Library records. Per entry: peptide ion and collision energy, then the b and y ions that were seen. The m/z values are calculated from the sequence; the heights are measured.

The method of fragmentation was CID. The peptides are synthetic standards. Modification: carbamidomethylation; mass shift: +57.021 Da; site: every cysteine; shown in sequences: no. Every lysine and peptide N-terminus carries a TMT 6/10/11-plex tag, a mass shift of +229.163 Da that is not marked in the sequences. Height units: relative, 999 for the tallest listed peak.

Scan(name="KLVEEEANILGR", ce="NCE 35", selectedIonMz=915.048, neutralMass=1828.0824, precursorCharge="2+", mzs=np.array([345.224, 458.309, 515.762, 572.352, 587.428, 593.858, 629.376, 643.389, 686.398, 700.512, 742.940, 772.431, 799.581, 827.993, 928.623, 1030.516, 1057.666, 1129.585, 1186.708, 1242.669, 1257.745, 1371.788, 1484.872, 1597.957, 1654.978]), intensities=np.array([20, 30, 10, 30, 280, 140, 210, 290, 999, 150, 200, 220, 220, 90, 180, 160, 190, 180, 240, 310, 60, 100, 50, 40, 100]), label=["y3", "y4", "y9++", "y5", "b1", "b6++", "b7++", "y6", "b8++", "b2", "b9++", "y7", "b3", "b11++", "b4", "y9", "b5", "y10", "b6", "y11", "b7", "b8", "b9", "b10", "b11"])

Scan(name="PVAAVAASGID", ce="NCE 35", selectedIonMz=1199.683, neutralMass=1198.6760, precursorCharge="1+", mzs=np.array([426.291, 497.328, 568.366, 667.434, 738.471, 809.508, 896.540, 953.562, 1066.646]), intensities=np.array([190, 340, 609, 889, 879, 889, 559, 340, 999]), label=["b2", "b3", "b4", "b5", "b6", "b7", "b8", "b9", "b10"])

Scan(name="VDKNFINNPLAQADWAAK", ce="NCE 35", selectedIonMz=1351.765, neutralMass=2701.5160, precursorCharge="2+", mzs=np.array([376.276, 444.266, 447.313, 518.350, 704.429, 707.388, 750.932, 801.523, 807.474, 819.456, 820.952, 842.993, 890.493, 907.022, 915.566, 942.541, 951.507, 1000.054, 1018.552, 1062.635, 1089.589, 1093.094, 1130.136, 1164.131, 1175.719, 1202.673, 1289.762, 1299.726, 1403.805, 1413.769, 1500.858, 1527.812, 1613.942, 1640.896, 1684.979, 1787.964, 1813.037, 1884.074, 1902.007, 1999.101]), intensities=np.array([20, 130, 170, 150, 999, 20, 10, 90, 70, 170, 30, 80, 200, 20, 200, 50, 10, 250, 180, 270, 250, 50, 539, 10, 290, 40, 260, 450, 450, 120, 30, 160, 110, 50, 100, 40, 80, 40, 30, 170]), label=["y1", "b2", "y2", "y3", "y4", "y11++", "b9++", "b3", "b10++", "y5", "y13++", "b11++", "y6", "b12++", "b4", "b13++", "y15++", "b14++", "y7", "b5", "y8", "b15++", "y16++", "b17++", "b6", "y9", "b7", "y10", "b8", "y11", "b9", "y12", "b10", "y13", "b11", "y14", "b12", "b13", "y15", "b14"])

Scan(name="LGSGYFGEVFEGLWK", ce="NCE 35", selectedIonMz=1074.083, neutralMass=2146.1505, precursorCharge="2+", mzs=np.array([343.254, 376.276, 400.276, 487.308, 544.329, 562.355, 675.439, 707.393, 720.890, 732.461, 802.422, 830.932, 854.461, 861.503, 874.448, 902.959, 911.482, 1008.572, 1040.525, 1107.640, 1139.593, 1236.683, 1286.662, 1293.704, 1415.704, 1440.772, 1472.726, 1585.810, 1603.836, 1660.857, 1771.889, 1804.911]), intensities=np.array([50, 450, 50, 100, 310, 539, 160, 579, 220, 999, 20, 70, 330, 290, 150, 80, 300, 699, 829, 440, 519, 290, 420, 460, 420, 240, 220, 290, 30, 190, 200, 260]), label=["b1", "y1", "b2", "b3", "b4", "y2", "y3", "b5", "y10++", "y4", "y11++", "y12++", "b6", "y5", "y13++", "y14++", "b7", "y6", "b8", "y7", "b9", "y8", "b10", "y9", "b11", "y10", "b12", "b13", "y11", "y12", "b14", "y14"])

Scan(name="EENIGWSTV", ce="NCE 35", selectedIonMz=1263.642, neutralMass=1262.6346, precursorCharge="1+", mzs=np.array([359.213, 488.255, 602.298, 715.382, 772.404, 958.483, 1045.515, 1146.563]), intensities=np.array([30, 190, 500, 599, 609, 999, 579, 350]), label=["b1", "b2", "b3", "b4", "b5", "b6", "b7", "b8"])